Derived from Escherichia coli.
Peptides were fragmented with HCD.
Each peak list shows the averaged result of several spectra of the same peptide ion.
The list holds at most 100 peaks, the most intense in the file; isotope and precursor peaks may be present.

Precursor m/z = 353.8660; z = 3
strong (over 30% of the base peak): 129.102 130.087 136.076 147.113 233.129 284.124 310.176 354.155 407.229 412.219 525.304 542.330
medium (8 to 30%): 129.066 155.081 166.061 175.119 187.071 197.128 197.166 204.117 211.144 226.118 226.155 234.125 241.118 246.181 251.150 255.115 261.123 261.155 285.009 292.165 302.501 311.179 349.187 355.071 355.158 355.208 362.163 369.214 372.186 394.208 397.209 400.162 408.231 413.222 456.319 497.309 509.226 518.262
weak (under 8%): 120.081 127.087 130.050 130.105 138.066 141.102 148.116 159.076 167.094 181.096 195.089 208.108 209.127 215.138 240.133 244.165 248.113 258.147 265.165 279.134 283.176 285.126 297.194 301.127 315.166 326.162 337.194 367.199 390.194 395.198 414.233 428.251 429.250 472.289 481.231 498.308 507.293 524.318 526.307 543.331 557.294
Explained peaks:
mz,ion
147.113,y1 +K
310.176,y2 +Y
407.229,y3 +P
204.117,y3^2+
226.155,b2 +KP
283.176,b3 +G
412.219,b4 +E
525.304,b5 +I
129.102,y1-H2O
130.087,y1-NH3
292.165,y2-H2O
518.262,y4-NH3
209.127,b2-NH3
265.165,b3-H2O
394.208,b4-H2O
507.293,b5-H2O
367.199,b7-NH3^2+
497.309,a5
284.124,internal PGE
397.209,internal PGEI
136.076,imm(Y)
130.105,y1-H2O isotope
148.116,y1 isotope
285.126,internal PGE isotope
311.179,y2 isotope
408.231,y3 isotope
413.222,b4 isotope
414.233,b4 2nd isotope
498.308,a5 isotope
526.307,b5 isotope
Peptide candidates:
1. KPGEIQPYK [99%]
PTMs: none; Chemical formula: C49H78N12O14; Monoisotopic mass: 1058.5760 Da; Cleavages seen: 7 of 8; Protein: Lipid A biosynthesis myristoyltransferase (lpxM, P24205); Protein positions: 307-315; Organism: Escherichia coli